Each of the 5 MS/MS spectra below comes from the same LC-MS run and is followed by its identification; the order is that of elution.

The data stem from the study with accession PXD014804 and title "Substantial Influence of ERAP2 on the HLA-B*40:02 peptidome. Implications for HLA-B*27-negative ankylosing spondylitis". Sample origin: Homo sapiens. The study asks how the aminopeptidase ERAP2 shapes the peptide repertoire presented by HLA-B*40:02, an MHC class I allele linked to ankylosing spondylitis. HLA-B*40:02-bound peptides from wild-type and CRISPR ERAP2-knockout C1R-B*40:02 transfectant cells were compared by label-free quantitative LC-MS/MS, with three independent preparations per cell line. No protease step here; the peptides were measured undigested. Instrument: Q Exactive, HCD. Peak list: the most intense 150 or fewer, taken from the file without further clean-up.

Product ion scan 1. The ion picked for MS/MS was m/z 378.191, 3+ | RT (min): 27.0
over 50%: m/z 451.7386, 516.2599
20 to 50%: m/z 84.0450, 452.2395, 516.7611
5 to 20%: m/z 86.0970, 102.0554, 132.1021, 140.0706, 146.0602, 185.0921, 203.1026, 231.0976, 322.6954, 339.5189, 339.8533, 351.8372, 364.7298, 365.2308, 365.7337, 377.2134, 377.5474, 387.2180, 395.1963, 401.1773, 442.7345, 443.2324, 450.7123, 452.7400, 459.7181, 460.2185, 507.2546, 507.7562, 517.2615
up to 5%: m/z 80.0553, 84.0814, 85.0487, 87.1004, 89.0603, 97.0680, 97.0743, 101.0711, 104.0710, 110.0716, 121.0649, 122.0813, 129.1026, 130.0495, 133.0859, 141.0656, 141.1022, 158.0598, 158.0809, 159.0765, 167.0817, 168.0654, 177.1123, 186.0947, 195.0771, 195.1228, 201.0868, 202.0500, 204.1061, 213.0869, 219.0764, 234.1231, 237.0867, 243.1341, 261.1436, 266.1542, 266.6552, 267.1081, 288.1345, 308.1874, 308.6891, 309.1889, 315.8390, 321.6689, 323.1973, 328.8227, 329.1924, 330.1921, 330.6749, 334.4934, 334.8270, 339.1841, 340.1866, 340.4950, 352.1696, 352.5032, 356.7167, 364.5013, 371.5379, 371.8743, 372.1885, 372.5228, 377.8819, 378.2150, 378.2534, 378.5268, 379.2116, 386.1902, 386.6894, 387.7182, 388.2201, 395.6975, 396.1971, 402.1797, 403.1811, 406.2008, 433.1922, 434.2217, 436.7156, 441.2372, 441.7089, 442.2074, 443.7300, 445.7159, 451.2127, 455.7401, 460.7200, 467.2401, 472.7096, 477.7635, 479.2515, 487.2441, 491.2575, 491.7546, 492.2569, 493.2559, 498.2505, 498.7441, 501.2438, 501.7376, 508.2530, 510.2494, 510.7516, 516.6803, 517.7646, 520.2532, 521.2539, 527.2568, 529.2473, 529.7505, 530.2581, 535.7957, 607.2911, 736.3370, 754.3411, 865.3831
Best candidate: TEEERRAEL
Estimated probability: 99%
Share of listed intensity explained: 61%; Bonds covered: 6 of 8; Neutral mass: 1131.551 Da; Order not fixed by the main ion series: R5-A7
Fragment assignments: 516.2599: y(8)++ | 451.7386: y(7)++ | 516.7611: y(8)++ 13C | 84.0450: E-H2O immonium | 452.2395: y(7)++ 13C | 507.2546: y(8)-H2O++ | 86.0970: L/I immonium | 203.1026: a(2) | 387.2180: y(6)++ | 517.2615: y(8)++ 13C2 | 322.6954: y(5)++ | 132.1021: y(1) | 507.7562: y(8)-H2O++ 13C | 442.7345: y(7)-H2O++ | 231.0976: b(2) | 102.0554: E immonium | 443.2324: y(7)-H2O++ 13C | 452.7400: y(7)++ 13C2 | 387.7182: y(6)++ 13C | 213.0869: b(2)-H2O | 372.1885: precursor-H2O+++ | 508.2530: y(8)-H2O++ 13C2 | 243.1341: y(2)-H2O | 323.1973: y(5)++ 13C | 443.7300: y(7)-H2O++ 13C2 | 204.1061: a(2) 13C | 517.7646: y(8)++ 13C3 | 201.0868: int. AE | 436.7156: b(7)++ | 388.2201: y(6)++ 13C2 | 372.5228: precursor-H2O+++ 13C | 261.1436: y(2) | 87.1004: L/I immonium 13C | 85.0487: E-H2O immonium 13C

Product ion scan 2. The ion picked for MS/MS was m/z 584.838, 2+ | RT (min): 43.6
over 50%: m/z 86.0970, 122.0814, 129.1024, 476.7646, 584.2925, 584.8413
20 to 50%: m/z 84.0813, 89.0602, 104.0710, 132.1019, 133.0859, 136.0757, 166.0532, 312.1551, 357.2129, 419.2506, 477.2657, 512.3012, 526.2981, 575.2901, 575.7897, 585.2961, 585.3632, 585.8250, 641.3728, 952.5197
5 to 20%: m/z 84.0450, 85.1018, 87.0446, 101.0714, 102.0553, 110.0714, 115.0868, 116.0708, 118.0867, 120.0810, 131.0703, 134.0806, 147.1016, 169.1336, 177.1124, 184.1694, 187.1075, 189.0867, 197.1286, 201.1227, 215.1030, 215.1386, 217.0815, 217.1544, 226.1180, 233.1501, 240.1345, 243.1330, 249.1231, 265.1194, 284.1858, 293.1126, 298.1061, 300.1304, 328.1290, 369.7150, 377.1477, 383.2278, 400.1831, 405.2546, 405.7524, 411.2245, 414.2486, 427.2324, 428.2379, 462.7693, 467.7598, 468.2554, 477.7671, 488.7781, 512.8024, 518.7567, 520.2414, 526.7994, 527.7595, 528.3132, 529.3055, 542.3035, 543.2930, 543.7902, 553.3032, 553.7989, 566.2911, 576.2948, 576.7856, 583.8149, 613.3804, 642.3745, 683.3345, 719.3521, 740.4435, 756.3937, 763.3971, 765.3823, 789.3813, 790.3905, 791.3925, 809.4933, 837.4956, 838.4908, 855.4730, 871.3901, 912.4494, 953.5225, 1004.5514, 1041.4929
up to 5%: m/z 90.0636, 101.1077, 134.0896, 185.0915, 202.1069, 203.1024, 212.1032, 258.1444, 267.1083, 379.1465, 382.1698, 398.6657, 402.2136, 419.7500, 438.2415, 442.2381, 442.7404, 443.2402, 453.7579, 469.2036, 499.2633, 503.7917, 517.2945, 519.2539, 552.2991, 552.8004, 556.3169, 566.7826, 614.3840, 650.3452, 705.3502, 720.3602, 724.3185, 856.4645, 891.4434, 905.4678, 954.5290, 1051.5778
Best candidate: REKQVPVDVV
Estimated probability: 99%
Share of listed intensity explained: 31%; Bonds covered: 7 of 9; Neutral mass: 1167.661 Da; Order not fixed by the main ion series: R1-K3
Fragment assignments: 476.7646: b(8)++ | 584.8413: precursor++ | 641.3728: b(5) | 526.2981: b(9)++ | 477.2657: b(8)++ 13C | 84.0813: K-NH3 immonium | 312.1551: int. PVD | 952.5197: b(8) | 419.2506: b(7)++ | 526.7994: b(9)++ 13C | 613.3804: a(5) | 411.2245: int. VPVD | 217.1544: y(2) | 837.4956: b(7) | 642.3745: b(5) 13C | 953.5225: b(8) 13C | 84.0450: E-H2O immonium | 102.0553: E immonium | 101.0714: Q immonium | 477.7671: b(8)++ 13C2 | 414.2486: b(3) | 118.0867: y(1) | 369.7150: b(6)++ | 809.4933: a(7) | 467.7598: b(8)-H2O++ | 468.2554: b(8)-NH3++ | 542.3035: b(4) | 101.1077: K immonium | 419.7500: b(7)++ 13C | 954.5290: b(8) 13C2 | 614.3840: a(5) 13C | 517.2945: b(9)-H2O++

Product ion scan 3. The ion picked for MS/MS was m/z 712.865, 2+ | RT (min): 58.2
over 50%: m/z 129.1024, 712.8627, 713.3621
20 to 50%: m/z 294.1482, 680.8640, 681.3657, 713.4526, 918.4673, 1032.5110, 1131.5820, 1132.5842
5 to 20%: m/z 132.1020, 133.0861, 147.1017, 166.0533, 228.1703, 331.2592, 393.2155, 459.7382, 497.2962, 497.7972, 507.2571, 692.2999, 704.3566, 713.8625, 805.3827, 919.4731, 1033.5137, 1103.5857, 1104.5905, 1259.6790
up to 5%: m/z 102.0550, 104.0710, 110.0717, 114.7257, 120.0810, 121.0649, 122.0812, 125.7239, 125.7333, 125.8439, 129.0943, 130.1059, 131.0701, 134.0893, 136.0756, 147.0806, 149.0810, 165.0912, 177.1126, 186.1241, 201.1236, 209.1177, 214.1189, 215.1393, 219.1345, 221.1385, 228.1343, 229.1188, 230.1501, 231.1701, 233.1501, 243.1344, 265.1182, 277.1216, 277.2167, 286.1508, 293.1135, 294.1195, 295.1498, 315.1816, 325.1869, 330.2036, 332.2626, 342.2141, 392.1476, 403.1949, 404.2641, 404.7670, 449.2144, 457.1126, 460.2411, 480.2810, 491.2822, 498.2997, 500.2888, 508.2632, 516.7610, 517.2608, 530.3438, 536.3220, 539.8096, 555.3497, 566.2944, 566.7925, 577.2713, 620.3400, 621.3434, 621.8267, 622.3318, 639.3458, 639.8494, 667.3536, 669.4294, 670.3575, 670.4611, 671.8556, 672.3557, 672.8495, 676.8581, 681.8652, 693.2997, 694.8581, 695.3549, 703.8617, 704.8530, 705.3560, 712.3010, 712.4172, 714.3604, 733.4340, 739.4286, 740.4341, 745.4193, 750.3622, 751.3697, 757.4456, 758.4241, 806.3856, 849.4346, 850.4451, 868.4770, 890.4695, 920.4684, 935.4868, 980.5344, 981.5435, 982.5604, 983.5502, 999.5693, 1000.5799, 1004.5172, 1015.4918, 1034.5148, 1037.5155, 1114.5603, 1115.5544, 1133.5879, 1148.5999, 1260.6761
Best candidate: REYQDLLNVKM(ox)
Estimated probability: 99%
Share of listed intensity explained: 67%; Bonds covered: 9 of 10; Neutral mass: 1423.715 Da; Order not fixed by the main ion series: R1-E2
Fragment assignments: 712.8627: precursor++ | 713.3621: precursor++ 13C | 1131.5820: b(9) | 680.8640: precursor-CH4SO++ | 1032.5110: b(8) | 294.1482: y(2) | 681.3657: precursor-CH4SO++ 13C | 1132.5842: b(9) 13C | 918.4673: b(7) | 713.8625: precursor++ 13C2 | 692.2999: b(5) | 1103.5857: a(9) | 805.3827: b(6) | 1033.5137: b(8) 13C | 166.0533: y(1) | 919.4731: b(7) 13C | 1104.5905: a(9) 13C | 228.1703: int. VK | 704.3566: precursor-NH3++ | 393.2155: y(3) | 1259.6790: b(10) | 459.7382: b(7)++ | 507.2571: y(4) | 230.1501: y(2)-CH4SO | 703.8617: precursor-H2O++ | 806.3856: b(6) 13C | 1133.5879: b(9) 13C2 | 681.8652: precursor-CH4SO++ 13C2 | 1260.6761: b(10) 13C | 693.2997: b(5) 13C | 704.8530: precursor-NH3++ 13C | 136.0756: Y immonium | 566.2944: b(9)++ | 733.4340: y(6) | 228.1343: int. LN | 577.2713: b(4) | 403.1949: b(6)++ | 1114.5603: b(9)-NH3 | 620.3400: y(5) | 295.1498: y(2) 13C | 566.7925: b(9)++ 13C | 621.8267: b(10)-NH3++ | 1034.5148: b(8) 13C2 | 890.4695: a(7) | 293.1135: int. EY | 516.7610: b(8)++ | 1004.5172: a(8) | 186.1241: int. NV-CO | 214.1189: int. NV | 102.0550: E immonium | 277.1216: y(2)-NH3 | 621.3434: y(5) 13C | 342.2141: int. NVK | 705.3560: precursor-NH3++ 13C2 | 229.1188: int. DL | 201.1236: int. DL-CO | 286.1508: b(2) | 517.2608: b(8)++ 13C | 460.2411: b(7)++ 13C | 508.2632: y(4) 13C | 449.2144: b(3) | 1115.5544: b(9)-NH3 13C | 622.3318: b(10)-NH3++ 13C | 265.1182: int. EY-CO | 669.4294: y(6)-CH4SO | 294.1195: int. EY 13C | 714.3604: precursor++ 13C3 | 920.4684: b(7) 13C2 | 1015.4918: b(8)-NH3

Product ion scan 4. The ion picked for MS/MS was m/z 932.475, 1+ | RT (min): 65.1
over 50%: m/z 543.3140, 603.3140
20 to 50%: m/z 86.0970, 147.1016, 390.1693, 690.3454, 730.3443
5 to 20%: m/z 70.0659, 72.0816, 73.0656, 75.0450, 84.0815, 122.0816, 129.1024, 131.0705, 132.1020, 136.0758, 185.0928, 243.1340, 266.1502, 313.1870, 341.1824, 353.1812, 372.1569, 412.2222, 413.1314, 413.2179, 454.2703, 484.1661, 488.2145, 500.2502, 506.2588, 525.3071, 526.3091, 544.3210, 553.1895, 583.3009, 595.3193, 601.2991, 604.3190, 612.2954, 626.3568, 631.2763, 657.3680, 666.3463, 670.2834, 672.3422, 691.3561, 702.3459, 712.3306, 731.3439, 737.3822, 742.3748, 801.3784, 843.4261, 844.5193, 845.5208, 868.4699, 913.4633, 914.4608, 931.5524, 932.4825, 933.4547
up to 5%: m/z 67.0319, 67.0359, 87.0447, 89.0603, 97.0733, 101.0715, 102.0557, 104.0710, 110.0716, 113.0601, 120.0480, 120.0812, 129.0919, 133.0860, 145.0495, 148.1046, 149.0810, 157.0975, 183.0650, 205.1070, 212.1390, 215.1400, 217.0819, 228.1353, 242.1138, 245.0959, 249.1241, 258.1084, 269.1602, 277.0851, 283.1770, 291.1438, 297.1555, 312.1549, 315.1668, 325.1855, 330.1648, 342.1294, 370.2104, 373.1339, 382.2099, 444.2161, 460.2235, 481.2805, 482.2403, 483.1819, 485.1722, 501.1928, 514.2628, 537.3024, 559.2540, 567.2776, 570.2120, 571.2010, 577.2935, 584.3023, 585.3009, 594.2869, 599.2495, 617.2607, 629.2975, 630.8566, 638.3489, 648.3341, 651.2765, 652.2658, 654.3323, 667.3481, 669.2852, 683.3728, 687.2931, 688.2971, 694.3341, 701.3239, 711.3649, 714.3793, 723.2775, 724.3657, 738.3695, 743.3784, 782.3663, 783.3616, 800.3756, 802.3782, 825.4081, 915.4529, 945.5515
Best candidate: LEM(ox)PSGVAL
Estimated probability: 95%
Share of listed intensity explained: 37%; Bonds covered: 5 of 8; Neutral mass: 931.468 Da; Order not fixed by the main ion series: L1-E2, P4-G6
Fragment assignments: 543.3140: y(6) | 86.0970: L/I immonium | 690.3454: y(7) | 730.3443: b(7) | 390.1693: b(3) | 932.4825: precursor | 341.1824: int. PSGV | 801.3784: b(8) | 666.3463: b(7)-CH4SO | 914.4608: precursor-H2O | 72.0816: V immonium | 412.2222: int. PSGVA | 70.0659: P immonium | 544.3210: y(6) 13C | 243.1340: b(2) | 702.3459: a(7) | 737.3822: b(8)-CH4SO | 672.3422: y(7)-H2O | 631.2763: b(6) | 525.3071: y(6)-H2O | 132.1020: y(1) | 712.3306: b(7)-H2O | 731.3439: b(7) 13C | 915.4529: precursor-NH3 | 567.2776: b(6)-CH4SO | 802.3782: b(8) 13C | 315.1668: int. SGVA | 215.1400: a(2) | 102.0557: E immonium | 228.1353: int. GVA | 242.1138: int. PSG | 667.3481: b(7)-CH4SO 13C

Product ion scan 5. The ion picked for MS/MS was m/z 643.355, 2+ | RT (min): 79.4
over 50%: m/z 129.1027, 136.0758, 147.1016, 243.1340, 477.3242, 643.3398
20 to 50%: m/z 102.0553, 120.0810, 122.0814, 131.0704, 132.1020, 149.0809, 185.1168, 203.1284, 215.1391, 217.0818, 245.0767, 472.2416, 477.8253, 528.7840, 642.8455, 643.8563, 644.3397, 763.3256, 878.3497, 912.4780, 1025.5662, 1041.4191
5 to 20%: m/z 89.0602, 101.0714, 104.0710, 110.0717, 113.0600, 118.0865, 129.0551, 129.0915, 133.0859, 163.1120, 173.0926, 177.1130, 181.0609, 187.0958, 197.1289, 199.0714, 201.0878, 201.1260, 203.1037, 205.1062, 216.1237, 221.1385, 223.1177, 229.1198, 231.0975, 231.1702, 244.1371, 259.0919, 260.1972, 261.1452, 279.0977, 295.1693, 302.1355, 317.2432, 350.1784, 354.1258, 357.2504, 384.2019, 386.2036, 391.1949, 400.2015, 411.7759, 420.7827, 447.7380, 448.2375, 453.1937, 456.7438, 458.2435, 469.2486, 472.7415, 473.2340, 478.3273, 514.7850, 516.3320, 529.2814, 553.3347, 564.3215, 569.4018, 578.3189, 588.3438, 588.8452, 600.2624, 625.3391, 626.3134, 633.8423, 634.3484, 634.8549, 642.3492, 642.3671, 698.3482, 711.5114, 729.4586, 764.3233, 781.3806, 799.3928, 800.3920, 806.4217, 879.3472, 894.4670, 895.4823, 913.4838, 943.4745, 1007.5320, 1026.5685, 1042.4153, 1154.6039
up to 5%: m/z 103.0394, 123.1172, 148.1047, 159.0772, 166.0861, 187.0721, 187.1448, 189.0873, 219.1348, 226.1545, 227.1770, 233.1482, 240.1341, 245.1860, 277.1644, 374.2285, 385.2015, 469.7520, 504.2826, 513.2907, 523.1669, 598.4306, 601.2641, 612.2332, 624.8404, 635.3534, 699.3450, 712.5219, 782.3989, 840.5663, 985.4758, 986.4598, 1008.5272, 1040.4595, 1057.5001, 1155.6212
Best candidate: KEQSPQTLLEL
Estimated probability: 99%
Share of listed intensity explained: 21%; Bonds covered: 7 of 10; Neutral mass: 1284.695 Da; Order not fixed by the main ion series: K1-Q3, P5-Q6
Fragment assignments: 243.1340: y(2)-H2O | 912.4780: b(8) | 132.1020: y(1) | 1025.5662: b(9) | 102.0553: E immonium | 913.4838: b(8) 13C | 799.3928: b(7) | 1026.5685: b(9) 13C | 447.7380: b(8)-H2O++ | 391.1949: b(7)-H2O++ | 781.3806: b(7)-H2O | 244.1371: y(2)-H2O 13C | 261.1452: y(2) | 1154.6039: b(10) | 400.2015: b(7)++ | 473.2340: b(4) | 101.0714: Q immonium | 698.3482: b(6) | 894.4670: b(8)-H2O | 386.2036: b(3) | 448.2375: b(8)-H2O++ 13C | 800.3920: b(7) 13C | 456.7438: b(8)++ | 553.3347: int. PQTLL | 513.2907: b(9)++ | 374.2285: y(3) | 699.3450: b(6) 13C | 240.1341: b(2)-H2O | 504.2826: b(9)-H2O++